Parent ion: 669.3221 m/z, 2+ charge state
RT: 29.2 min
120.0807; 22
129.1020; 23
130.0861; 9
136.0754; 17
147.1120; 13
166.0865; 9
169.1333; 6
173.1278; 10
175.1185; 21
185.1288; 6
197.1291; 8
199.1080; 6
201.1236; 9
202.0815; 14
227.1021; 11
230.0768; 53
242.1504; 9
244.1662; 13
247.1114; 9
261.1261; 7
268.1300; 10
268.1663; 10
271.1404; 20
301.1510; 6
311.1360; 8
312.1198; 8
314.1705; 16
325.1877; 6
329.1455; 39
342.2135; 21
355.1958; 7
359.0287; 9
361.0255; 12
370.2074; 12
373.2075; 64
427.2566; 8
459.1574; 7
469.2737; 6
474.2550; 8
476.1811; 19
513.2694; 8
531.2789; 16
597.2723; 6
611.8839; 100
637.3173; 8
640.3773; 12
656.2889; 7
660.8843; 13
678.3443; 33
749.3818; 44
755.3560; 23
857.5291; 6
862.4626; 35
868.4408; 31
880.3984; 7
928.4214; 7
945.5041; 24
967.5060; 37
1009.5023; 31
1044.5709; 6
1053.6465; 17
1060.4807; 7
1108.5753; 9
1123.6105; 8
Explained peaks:
147.1120,y(1)
373.2075,y(3)
474.2550,y(4)
531.2789,y(5)
678.3443,y(6)
749.3818,y(7)
862.4626,y(8)
1009.5023,y(9)
1108.5753,y(10)
230.0768,b(2)
329.1455,b(3)
476.1811,b(4)
129.1020,y(1)-H2O
130.0861,y(1)-NH3
355.1958,y(3)-H2O
513.2694,y(5)-H2O
945.5041,y(9)-CH4SO
1044.5709,y(10)-CH4SO
311.1360,b(3)-H2O
312.1198,b(3)-NH3
459.1574,b(4)-NH3
202.0815,a(2)
301.1510,a(3)
185.1288,LA internal
199.1080,TP internal
227.1021,PE internal
247.1114,VM(ox) internal
261.1261,M(ox)L internal
120.0807,immonium F
Likeliest peptide: NDVM(ox)LAFGTPEK
ID confidence: 0.99
Modifications: oxidation on M4 | Molecular formula: C58H92N14O20S | Share of listed intensity explained: 51% | Bonds covered: 9 of 11 | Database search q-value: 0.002 | Neutral mass: 1336.630 Da | Cleavage: one end was not made by the enzyme

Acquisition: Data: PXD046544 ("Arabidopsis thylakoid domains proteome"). Species of origin: Arabidopsis thaliana. Recorded for this sample: strain: Col-0; genotype: wild type; material: thylakoid grana fraction. The digest was prepared with trypsin. The peptide ions were fragmented by HCD; the mass spectrometer was Q Exactive.